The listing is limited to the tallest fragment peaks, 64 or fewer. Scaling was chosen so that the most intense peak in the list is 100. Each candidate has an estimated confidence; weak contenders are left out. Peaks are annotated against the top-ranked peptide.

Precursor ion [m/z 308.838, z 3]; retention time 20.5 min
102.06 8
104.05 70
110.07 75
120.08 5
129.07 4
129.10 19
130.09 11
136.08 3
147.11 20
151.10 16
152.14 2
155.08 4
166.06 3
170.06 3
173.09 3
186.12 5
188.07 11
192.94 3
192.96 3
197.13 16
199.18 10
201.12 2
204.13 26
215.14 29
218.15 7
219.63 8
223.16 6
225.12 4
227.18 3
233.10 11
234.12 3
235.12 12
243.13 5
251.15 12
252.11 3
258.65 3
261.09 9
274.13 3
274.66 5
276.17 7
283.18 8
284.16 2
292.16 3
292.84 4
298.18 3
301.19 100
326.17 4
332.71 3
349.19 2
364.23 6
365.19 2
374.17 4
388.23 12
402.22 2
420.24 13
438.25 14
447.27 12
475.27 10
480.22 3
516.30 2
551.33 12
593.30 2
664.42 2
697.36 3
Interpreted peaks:
y1 +K 147.11
y2 +G 204.13
y3 +P 301.19
y3^2 151.10
y4 +H 438.25
y4^2 219.63
y5 +L 551.33
y5^2 276.17
y6 +I 664.42
y6^2 332.71
b2 +ME 261.09
b3 +I 374.17
y1-H2O 129.10
y1-NH3 130.09
y2-H2O 186.12
y3-H2O 283.18
y3-NH3 284.16
y4-H2O 420.24
y7-H2O^2 388.23
a2 233.10
int PG 155.08
int IL-CO 199.18
int EI-CO 215.14
int LH-CO 223.16
int EI-H2O 225.12
int IL 227.18
int HP 235.12
int EI 243.13
int LH 251.15
int ILH 364.23
immonium E 102.06
immonium M 104.05
immonium H 110.07
Possible peptides:
* MEILHPGK, near certain, 99%
Modified residues: none
Calculated monoisotopic mass: 923.4899 Da
Bonds covered: 6 of 7
Protein match: Complement component C6 (C6, P13671)
Order taken from the database: M1-E2

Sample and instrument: Source species: Homo sapiens. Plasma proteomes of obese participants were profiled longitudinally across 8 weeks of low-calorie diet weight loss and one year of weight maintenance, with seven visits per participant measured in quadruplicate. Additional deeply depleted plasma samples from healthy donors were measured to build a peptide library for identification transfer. Experimental condition: material: blood plasma; clinical group: obesity; extract: undepleted plasma digest. Digestion was done with trypsin. Peptide fragmentation: HCD.